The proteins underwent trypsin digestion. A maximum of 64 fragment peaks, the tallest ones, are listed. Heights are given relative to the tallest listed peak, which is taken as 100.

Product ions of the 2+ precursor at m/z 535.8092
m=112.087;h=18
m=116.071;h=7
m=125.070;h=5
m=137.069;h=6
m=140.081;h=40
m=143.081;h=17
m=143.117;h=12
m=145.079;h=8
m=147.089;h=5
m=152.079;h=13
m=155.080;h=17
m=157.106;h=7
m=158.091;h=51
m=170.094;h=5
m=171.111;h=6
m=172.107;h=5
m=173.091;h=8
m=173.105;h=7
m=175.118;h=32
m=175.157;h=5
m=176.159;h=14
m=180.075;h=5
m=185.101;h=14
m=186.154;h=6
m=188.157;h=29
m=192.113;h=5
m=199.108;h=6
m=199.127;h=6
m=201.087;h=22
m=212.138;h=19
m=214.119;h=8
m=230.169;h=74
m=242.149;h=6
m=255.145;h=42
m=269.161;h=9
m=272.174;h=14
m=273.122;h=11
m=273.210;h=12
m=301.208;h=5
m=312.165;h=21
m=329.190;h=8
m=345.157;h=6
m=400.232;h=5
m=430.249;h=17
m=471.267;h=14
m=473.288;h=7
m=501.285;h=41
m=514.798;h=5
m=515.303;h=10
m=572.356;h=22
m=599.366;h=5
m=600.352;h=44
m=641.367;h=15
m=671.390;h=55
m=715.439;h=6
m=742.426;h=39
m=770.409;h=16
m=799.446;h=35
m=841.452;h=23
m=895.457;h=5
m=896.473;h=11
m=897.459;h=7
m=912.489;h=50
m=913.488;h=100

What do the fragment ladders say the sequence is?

Precursor: m/z 535.8092; charge: 2+; neutral mass: 1069.604 Da.

The y ions, taken from the C-terminus, build up from water plus a proton (19.018):
y1 175.118: +156.100 = R
y2 272.174: +97.056 = P
y3 329.190: +57.016 = G
y4 400.232: +71.042 = A
y5 471.267: +71.035 = A
y7 641.367: +170.100 = maybe A + V, or G + L/I; order not shown
y8 770.409: +129.042 = E
MH+ - last y ion: 300.20 = A with the terminal +229.16

Beginning at a proton (1.007), read the b ions from the N-terminus:
b1 301.208: +300.201 = A with the terminal +229.16
b2 430.249: +129.041 = E
b3 501.285: +71.036 = A
b4 600.352: +99.067 = V
b5 671.390: +71.038 = A
b6 742.426: +71.036 = A
b7 799.446: +57.020 = G
From the last b ion up to MH+ less water: 253.15 = maybe P + R; order not shown

For the matched peptide, (+229.16)-AEAVAAGPR, the calculated mass is 1069.608 Da.

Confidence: very strong, 99%
Ion assignments: 230.169: tag ion; 671.390: b(5)+; 158.091: y(1)-NH3+; 600.352: b(4)+; 255.145: y(2)-NH3+; 501.285: b(3)+; 742.426: b(6)+; 799.446: b(7)+; 175.118: y(1)+; 572.356: a(4)+; 201.087: internal EA; 312.165: y(3)-NH3+; 112.087: imm(R-NH3); 155.080: internal GP; 430.249: b(2)+; 143.081: internal AA; 770.409: y(8)+; 641.367: y(7)+; 272.174: y(2)+; 471.267: y(5)+; 143.117: internal AV-CO; 273.210: a(1)+; 173.091: internal EA-CO; 329.190: y(3)+; 157.106: y(1)-H2O+; 473.288: a(3)+; 171.111: internal AV; 242.149: internal AVA; 301.208: b(1)+; 400.232: y(4)+